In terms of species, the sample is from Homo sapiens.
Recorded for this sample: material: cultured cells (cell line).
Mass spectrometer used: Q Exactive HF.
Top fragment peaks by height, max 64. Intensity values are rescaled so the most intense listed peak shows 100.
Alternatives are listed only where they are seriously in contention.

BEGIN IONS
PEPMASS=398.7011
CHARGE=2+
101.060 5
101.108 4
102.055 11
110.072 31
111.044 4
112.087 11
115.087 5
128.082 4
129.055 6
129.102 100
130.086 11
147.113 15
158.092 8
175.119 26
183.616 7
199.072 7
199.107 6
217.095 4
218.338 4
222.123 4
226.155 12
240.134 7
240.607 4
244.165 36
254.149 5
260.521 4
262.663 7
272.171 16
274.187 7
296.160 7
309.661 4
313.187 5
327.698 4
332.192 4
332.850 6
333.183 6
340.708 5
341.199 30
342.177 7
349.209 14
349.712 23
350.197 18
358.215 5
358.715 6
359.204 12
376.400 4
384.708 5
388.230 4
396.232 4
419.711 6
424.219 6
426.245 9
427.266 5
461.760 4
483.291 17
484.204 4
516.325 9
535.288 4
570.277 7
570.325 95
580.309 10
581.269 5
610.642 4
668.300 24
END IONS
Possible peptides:
  KSGIS[+79.9663]PK [99%]
Calculated monoisotopic mass: 795.3892 Da; Cleavages seen: 4 of 6; Protein match: Protein polybromo-1 (PBRM1, Q86U86); Taxon: Homo sapiens; Residues whose order the peaks leave open: G3-S5
Ion assignments: 129.102 y1-H2O | 570.325 y6-H3PO4 | 244.165 y2 | 668.300 y6 | 349.712 precursor-H3PO4^2 | 483.291 y5-H3PO4 | 147.113 y1 | 226.155 y2-H2O | 130.086 y1-NH3 | 199.107 b2-NH3 | 313.187 y3-H3PO4 | 581.269 y5 | 101.108 a1